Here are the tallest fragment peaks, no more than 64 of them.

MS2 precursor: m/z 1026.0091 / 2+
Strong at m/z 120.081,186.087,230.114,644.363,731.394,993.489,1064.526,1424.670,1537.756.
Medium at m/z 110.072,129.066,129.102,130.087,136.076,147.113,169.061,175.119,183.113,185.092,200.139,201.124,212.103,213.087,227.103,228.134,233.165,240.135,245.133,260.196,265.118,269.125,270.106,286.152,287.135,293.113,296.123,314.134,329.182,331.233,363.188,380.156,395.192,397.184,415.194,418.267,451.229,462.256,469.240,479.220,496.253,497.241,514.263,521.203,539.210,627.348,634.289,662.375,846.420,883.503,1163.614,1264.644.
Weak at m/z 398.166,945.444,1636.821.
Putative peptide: GQTQVLC(+57.02)TVAFDSPESALK
Estimated confidence: 99%
Mods: carbamidomethylation on C7 | Monoisotopic mass: 2050.0041 Da | Precursor mass error: -0.2 ppm | Share of listed intensity explained: 74% | Bonds covered: 15 of 18 | Order not shown by the fragments: G1-Q2, T8-V9, P14-E15
Peak assignments: [(120.081, "imm. F"), (129.102, "y1-H2O"), (130.087, "y1-NH3"), (147.113, "y1"), (169.061, "b2-NH3"), (183.113, "int TV-H2O"), (185.092, "int SP"), (186.087, "b2"), (200.139, "int QV-CO"), (201.124, "int TV"), (212.103, "int QT-H2O"), (227.103, "int PE"), (228.134, "int QV"), (230.114, "int QT"), (260.196, "y2"), (269.125, "b3-H2O"), (270.106, "b3-NH3"), (287.135, "b3"), (296.123, "int SPE-H2O"), (314.134, "int SPE"), (329.182, "int TQV"), (331.233, "y3"), (397.184, "b4-H2O"), (398.166, "b4-NH3"), (415.194, "b4"), (418.267, "y4"), (496.253, "b5-H2O"), (514.263, "b5"), (627.348, "b6"), (644.363, "y6"), (731.394, "y7"), (846.420, "y8"), (993.489, "y9"), (1064.526, "y10"), (1264.644, "y12"), (1424.670, "y13"), (1537.756, "y14"), (1636.821, "y15")]

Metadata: The study's record names Spodoptera frugiperda and Trichoplusia ni. Sample conditions: strain: Sf21; material: cells; extract: tryptic peptides, high pH reversed-phase prefractionated; method: MaxQuant Andromeda peak list, HCD FTMS. The enzyme used for digestion was trypsin. The peak lists were processed by MaxQuant, which moves fragments of known charge to their 1+ m/z.